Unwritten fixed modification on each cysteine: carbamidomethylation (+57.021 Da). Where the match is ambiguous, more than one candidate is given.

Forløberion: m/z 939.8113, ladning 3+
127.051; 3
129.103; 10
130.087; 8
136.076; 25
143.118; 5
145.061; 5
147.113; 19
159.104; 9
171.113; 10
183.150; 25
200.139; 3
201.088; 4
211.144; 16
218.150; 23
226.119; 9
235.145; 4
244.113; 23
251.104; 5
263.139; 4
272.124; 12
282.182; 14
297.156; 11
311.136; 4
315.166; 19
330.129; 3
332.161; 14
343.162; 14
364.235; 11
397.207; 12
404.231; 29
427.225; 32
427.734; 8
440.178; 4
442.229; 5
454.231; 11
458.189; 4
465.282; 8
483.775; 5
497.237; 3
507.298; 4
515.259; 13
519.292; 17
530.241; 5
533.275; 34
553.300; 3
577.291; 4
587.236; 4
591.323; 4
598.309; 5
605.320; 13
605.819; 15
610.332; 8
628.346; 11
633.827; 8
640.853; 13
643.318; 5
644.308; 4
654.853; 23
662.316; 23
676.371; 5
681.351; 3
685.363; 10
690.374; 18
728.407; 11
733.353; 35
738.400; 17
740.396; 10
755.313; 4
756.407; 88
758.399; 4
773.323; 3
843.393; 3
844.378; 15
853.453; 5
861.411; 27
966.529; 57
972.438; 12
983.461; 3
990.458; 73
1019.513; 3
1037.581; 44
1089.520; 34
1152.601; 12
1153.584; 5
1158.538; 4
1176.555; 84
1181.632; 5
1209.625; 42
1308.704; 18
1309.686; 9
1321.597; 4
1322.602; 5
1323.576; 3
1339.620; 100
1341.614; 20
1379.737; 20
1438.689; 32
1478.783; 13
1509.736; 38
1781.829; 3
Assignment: LLHTYGAPIAN[+0.9840]GVAVYSVEQAEEWAK
Probability correct: 99%
Calculated mass: 2816.4021 Da; Bond coverage: 23 of 25; Source protein: Succinate--CoA ligase [ADP-forming] subunit beta (sucC, Q57AX2); Position in protein: 11-36; Order not shown by the fragments: L1-H3
Assigned peaks:
147.113 → y(1)
218.150 → y(2)
404.231 → y(3)
533.275 → y(4)
662.316 → y(5)
733.353 → y(6)
861.411 → y(7)
990.458 → y(8)
1089.520 → y(9)
1176.555 → y(10)
1339.620 → y(11)
1438.689 → y(12)
1509.736 → y(13)
364.235 → b(3)
465.282 → b(4)
628.346 → b(5)
685.363 → b(6)
756.407 → b(7)
853.453 → b(8)
966.529 → b(9)
483.775 → b(9)++
1037.581 → b(10)
519.292 → b(10)++
1152.601 → b(11)
1209.625 → b(12)
605.320 → b(12)++
1308.704 → b(13)
654.853 → b(13)++
1379.737 → b(14)
690.374 → b(14)++
1478.783 → b(15)
129.103 → y(1)-H2O
130.087 → y(1)-NH3
200.139 → y(2)-H2O
515.259 → y(4)-H2O
644.308 → y(5)-H2O
843.393 → y(7)-H2O
844.378 → y(7)-NH3
972.438 → y(8)-H2O
1158.538 → y(10)-H2O
1321.597 → y(11)-H2O
1322.602 → y(11)-NH3
610.332 → b(5)-H2O
738.400 → b(7)-H2O
728.407 → a(7)
1181.632 → a(12)
143.118 → internal VA-CO
171.113 → internal VA
183.150 → internal PI-CO
201.088 → internal AE
211.144 → internal PI
226.119 → internal GAP
235.145 → internal VY-CO
251.104 → internal YS
263.139 → internal VY
272.124 → internal N[+0.9840]GV
282.182 → internal API
330.129 → internal AEE
343.162 → internal AN[+0.9840]GV
397.207 → internal PIAN[+0.9840]
454.231 → internal PIAN[+0.9840]G
458.189 → internal EQAE
553.300 → internal PIAN[+0.9840]GV
136.076 → immonium Y
605.819 → b(12)++ M+1

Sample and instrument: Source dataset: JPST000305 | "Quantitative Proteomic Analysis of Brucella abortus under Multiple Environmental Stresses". Derived from Brucella abortus. Recorded for this sample: strain: 104-M; material: cells. Protease used: trypsin. The mass spectrometer used for acquisition was Q Exactive.